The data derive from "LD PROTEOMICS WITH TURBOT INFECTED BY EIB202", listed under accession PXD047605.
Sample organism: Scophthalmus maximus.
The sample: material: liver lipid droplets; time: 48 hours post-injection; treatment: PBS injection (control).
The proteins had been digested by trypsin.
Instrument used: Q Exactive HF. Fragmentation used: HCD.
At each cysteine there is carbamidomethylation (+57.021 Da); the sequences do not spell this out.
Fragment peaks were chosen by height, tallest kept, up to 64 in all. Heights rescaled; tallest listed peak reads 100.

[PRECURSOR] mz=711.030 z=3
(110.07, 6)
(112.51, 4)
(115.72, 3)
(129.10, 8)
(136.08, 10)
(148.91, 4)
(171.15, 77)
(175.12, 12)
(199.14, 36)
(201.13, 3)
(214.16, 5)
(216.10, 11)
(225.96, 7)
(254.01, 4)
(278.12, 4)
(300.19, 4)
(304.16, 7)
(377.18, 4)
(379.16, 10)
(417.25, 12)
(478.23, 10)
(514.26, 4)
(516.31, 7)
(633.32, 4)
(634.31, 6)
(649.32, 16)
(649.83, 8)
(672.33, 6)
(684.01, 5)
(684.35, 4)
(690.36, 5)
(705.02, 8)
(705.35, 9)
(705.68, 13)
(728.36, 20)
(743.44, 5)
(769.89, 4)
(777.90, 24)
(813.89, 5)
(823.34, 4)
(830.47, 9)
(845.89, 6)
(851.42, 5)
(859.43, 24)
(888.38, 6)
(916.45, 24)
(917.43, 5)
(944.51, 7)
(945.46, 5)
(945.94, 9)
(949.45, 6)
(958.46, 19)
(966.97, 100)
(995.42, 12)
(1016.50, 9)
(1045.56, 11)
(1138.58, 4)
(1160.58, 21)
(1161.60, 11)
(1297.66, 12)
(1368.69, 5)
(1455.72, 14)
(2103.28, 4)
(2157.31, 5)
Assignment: VVTNYVSAHDTNSNLVIER
Estimated probability: 99%
Could also be: -
PTMs: none
Chemical formula: C91H147N27O32
Explained intensity: 71%
Order not shown by the fragments: N14-L15
Fragment matches: 110.07 (imm H); 136.08 (imm Y); 171.15 (a2); 175.12 (y1); 199.14 (b2); 201.13 (VT internal); 216.10 (TN internal); 300.19 (b3); 304.16 (y2); 377.18 (NYV internal); 379.16 (TNY internal); 417.25 (y3); 478.23 (VTNY internal); 516.31 (y4); 705.02 (precursor-H2O+++); 728.36 (y13++); 743.44 (y6); 777.90 (y14++); 830.47 (y7); 859.43 (y15++); 916.45 (y16++); 944.51 (y8); 958.46 (y17-NH3++); 966.97 (y17++); 1016.50 (y18++); 1045.56 (y9); 1160.58 (y10); 1297.66 (y11); 1368.69 (y12); 1455.72 (y13)